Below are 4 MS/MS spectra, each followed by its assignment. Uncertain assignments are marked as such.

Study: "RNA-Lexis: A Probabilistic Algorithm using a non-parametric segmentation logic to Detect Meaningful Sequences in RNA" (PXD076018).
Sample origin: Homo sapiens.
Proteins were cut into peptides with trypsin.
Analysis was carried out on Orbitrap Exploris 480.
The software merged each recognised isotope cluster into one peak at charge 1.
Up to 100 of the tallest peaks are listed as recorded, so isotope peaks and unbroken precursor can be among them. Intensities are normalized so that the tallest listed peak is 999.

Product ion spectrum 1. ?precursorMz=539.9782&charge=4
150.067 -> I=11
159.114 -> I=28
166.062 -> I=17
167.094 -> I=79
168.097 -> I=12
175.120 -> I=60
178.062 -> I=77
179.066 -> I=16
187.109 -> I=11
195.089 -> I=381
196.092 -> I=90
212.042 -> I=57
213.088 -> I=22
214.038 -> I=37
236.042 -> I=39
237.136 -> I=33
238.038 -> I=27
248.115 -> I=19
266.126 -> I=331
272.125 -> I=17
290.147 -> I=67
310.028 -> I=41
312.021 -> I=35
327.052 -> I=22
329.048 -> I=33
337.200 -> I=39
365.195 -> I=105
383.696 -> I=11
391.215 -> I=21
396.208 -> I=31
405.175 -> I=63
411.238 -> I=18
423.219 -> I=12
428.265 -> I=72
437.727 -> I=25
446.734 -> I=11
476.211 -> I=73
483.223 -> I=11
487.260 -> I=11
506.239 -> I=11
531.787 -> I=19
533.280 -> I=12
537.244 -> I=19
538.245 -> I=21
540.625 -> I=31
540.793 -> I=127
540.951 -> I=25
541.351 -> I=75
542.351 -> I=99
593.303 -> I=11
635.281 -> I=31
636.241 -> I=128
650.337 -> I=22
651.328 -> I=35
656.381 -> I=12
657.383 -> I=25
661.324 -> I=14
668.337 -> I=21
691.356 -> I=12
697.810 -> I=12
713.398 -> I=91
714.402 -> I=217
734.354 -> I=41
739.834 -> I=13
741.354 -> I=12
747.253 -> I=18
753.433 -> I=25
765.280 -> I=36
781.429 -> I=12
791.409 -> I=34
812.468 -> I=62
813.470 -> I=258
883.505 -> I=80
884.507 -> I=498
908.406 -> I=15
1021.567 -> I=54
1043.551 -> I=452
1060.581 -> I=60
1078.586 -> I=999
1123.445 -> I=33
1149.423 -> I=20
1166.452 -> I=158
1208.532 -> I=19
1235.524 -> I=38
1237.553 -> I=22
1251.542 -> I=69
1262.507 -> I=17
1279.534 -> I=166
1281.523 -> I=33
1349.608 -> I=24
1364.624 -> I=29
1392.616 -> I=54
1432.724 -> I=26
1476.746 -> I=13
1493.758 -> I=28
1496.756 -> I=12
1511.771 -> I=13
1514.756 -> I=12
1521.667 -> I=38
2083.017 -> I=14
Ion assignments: 175.12 y1, 237.14 b2, 290.15 y2, 391.22 b3-NH3, 405.18 y3, 476.21 y4, 636.24 y5, 765.28 y6, 1149.42 b9-NH3, 1166.45 b9, 1251.54 a10, 1262.51 b10-NH3, 1279.53 b10, 1364.62 a11, 1392.62 b11, 1521.67 b12
Top hit: VHK(+43.01)EC(+57.02)C(+57.02)HGDLLEC(+57.02)ADDR (unlikely)

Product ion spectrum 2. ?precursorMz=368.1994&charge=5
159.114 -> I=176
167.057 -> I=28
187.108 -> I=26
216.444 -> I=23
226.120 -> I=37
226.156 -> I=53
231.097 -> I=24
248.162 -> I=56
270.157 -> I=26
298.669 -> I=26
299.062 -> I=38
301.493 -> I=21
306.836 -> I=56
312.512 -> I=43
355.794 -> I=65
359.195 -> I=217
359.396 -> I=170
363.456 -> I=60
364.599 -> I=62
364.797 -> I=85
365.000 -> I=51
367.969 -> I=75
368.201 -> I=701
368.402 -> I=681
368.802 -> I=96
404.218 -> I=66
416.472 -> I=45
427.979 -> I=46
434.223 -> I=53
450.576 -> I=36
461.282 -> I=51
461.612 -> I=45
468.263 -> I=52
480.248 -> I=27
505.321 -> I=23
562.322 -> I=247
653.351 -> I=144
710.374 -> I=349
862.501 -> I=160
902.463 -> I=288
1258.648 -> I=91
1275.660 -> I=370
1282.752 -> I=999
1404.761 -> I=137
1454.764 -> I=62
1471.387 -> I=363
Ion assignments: 248.16 y2, 298.67 b4^2, 301.49 y8^3, 312.51 b7^3, 359.20 y3-H2O, 364.60 parent-H2O^5, 364.80 parent-NH3^5, 365.00 parent-NH3^5+i, 368.20 parent^5, 368.40 parent^5+i, 404.22 b6^2, 468.26 b7^2, 562.32 y5, 710.37 b5, 902.46 y8, 1275.66 b10
Top hit: (+57.02)-RRPENPKPQDGKETK (unlikely)

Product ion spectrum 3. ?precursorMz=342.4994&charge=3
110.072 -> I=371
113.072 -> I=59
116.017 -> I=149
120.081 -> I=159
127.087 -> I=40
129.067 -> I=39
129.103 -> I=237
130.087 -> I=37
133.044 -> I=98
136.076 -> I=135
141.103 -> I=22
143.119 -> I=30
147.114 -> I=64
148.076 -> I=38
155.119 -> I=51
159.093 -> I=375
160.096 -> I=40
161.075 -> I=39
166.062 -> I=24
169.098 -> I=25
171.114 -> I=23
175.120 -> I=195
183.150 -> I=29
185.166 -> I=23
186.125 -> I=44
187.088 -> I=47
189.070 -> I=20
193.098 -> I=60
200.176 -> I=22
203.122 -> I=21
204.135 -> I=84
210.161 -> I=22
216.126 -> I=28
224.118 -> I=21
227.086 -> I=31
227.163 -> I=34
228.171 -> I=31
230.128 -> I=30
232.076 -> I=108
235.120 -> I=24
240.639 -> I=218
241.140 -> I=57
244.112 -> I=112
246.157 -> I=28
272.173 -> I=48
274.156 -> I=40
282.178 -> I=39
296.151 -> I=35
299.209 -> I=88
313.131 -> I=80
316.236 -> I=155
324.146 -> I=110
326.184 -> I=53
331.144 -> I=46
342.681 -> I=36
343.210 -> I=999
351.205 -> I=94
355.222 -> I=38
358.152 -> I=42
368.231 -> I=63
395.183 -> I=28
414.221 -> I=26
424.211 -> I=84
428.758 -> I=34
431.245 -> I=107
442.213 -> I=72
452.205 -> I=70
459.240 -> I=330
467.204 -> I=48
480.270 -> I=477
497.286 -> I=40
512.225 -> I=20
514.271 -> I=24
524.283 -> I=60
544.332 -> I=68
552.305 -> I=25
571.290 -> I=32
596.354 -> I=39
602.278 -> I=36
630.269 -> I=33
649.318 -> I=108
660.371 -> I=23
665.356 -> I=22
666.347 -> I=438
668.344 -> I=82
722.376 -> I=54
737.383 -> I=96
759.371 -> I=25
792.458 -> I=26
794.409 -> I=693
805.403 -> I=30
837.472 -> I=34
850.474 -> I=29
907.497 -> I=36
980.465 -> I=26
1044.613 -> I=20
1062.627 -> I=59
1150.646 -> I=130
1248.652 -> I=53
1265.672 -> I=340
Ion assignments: 110.07 Imm-H, 120.08 Imm-F, 129.10 y1-H2O, 130.09 y1-NH3, 136.08 Imm-Y, 147.11 y1, 186.13 y2-H2O, 193.10 a1, 204.14 y2, 351.21 y3, 358.15 b2, 512.23 b4, 514.27 y4, 571.29 y5, 668.34 y6, 805.40 y7
Top hit: (+57.02)-YHPGYFGK (unlikely)

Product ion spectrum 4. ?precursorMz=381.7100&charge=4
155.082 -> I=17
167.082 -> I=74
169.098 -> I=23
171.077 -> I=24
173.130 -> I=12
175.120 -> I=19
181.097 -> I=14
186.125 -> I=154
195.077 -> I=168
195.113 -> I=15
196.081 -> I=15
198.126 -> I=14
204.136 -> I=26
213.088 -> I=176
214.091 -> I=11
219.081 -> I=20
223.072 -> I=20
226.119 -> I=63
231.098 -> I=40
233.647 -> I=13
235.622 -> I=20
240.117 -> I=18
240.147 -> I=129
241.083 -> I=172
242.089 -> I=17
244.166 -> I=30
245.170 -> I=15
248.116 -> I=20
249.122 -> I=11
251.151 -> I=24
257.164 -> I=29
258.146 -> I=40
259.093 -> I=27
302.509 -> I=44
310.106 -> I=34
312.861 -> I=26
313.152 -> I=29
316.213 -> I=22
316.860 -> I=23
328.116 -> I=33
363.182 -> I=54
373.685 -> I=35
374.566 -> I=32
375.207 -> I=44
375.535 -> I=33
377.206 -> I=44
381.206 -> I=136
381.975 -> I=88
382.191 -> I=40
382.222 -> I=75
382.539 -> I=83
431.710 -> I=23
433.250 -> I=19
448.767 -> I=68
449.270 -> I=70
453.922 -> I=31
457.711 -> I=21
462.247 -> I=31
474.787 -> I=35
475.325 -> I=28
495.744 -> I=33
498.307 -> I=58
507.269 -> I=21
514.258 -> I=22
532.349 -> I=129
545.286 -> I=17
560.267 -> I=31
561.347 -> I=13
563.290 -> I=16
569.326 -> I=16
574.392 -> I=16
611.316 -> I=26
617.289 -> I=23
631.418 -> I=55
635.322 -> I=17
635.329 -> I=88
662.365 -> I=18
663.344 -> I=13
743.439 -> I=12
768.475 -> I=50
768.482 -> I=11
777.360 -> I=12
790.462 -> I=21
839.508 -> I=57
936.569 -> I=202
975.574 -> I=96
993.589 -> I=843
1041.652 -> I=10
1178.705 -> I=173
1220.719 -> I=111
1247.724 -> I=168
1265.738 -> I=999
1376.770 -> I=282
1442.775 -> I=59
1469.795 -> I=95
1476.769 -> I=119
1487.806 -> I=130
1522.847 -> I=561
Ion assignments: 155.08 int. PG, 186.13 y1-H2O, 204.14 y1, 226.12 int. PGA, 231.10 a2, 241.08 b2-H2O, 242.09 b2-H2O+i, 259.09 b2, 316.21 y5^2, 328.12 b3-H2O, 363.18 int. PGAH, 374.57 y10^3, 377.21 parent-H2O^4, 448.77 y8^2, 449.27 y8^2+i, 462.25 int. PGAHV, 532.35 y4, 561.35 y10^2, 631.42 y5, 768.48 y6, 839.51 y7, 975.57 y9-H2O, 993.59 y9, 1178.71 y11, 1247.72 y12-H2O, 1265.74 y12, 1376.77 y13-H2O
Top hit: EESGKPGAHVTVKK(+57.02) (likely); alternatively EESGKPGAHVTVK(+57.02)K (unlikely)